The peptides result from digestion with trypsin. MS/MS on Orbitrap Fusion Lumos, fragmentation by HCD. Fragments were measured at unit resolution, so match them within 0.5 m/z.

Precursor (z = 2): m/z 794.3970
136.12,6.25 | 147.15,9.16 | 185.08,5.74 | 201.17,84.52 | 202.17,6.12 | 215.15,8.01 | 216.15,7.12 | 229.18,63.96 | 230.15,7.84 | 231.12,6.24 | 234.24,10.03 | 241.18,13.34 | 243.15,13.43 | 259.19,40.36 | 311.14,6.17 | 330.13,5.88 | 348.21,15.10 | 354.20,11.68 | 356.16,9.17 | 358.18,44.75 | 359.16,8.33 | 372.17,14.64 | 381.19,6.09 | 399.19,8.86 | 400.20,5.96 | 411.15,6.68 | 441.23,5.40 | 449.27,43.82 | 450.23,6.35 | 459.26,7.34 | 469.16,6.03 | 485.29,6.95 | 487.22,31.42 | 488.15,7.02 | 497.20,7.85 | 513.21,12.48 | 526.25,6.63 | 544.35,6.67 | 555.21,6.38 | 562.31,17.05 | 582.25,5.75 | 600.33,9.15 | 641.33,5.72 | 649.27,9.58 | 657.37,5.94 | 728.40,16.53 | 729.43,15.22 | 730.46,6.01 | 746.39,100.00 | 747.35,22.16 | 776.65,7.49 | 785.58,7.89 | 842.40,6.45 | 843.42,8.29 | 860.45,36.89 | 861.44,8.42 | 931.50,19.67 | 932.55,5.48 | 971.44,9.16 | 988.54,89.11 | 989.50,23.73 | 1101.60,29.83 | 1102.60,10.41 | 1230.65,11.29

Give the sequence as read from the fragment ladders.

The neutral mass calculated from the precursor m/z 794.3970 and charge 2+ is 1586.779 Da.

y series read C-terminus first; origin at water plus a proton (19.018):
y1 147.15: +128.13 = K/Q
y2 234.24: +87.09 = S
y3 348.21: +113.97 = N
y4 449.27: +101.06 = T
y5 562.31: +113.04 = L/I
y6 649.27: +86.96 = S
y7 746.39: +97.12 = P
y8 860.45: +114.06 = N
y9 931.50: +71.05 = A
y10 988.54: +57.04 = G
y11 1101.60: +113.06 = L/I
y12 1230.65: +129.05 = E
From the end of the y ladder to the whole peptide (MH+): 357.14 = residues left unassigned

Start at 1.007 (a proton) and follow the b series from the N-terminus:
b2 229.18: +228.17 = possibly D + L/I, or E + V, or M + P, or N + N
b3 358.18: +129.00 = E
b4 487.22: +129.04 = E
b5 600.33: +113.11 = L/I
b6 657.37: +57.04 = G
b7 728.40: +71.03 = A
b8 842.40: +114.00 = N

These steps get as far as (228.17 Da)EELGANPSLTNS(K/Q), leaving the gaps open. L = Leu or Ile.

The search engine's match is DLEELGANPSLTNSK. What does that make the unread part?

The gap of 228.17 is DL, calculated 228.111.
Calculated mass 1586.779 Da; observed 1586.779 Da.

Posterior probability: 0.99
Annotation: 147.15 [y1], 234.24 [y2], 348.21 [y3], 449.27 [y4], 562.31 [y5], 649.27 [y6], 746.39 [y7], 860.45 [y8], 931.50 [y9], 988.54 [y10], 1101.60 [y11], 1230.65 [y12], 229.18 [b2], 358.18 [b3], 487.22 [b4], 600.33 [b5], 657.37 [b6], 728.40 [b7], 842.40 [b8], 544.35 [y5-H2O], 843.42 [y8-NH3], 971.44 [y10-NH3], 469.16 [b4-H2O], 582.25 [b5-H2O], 201.17 [a2], 459.26 [a4], 785.58 [parent-H2O++], 359.16 [b3 M+1], 450.23 [y4 M+1], 488.15 [b4 M+1], 747.35 [y7 M+1], 861.44 [y8 M+1], 932.55 [y9 M+1], 989.50 [y10 M+1], 1102.60 [y11 M+1]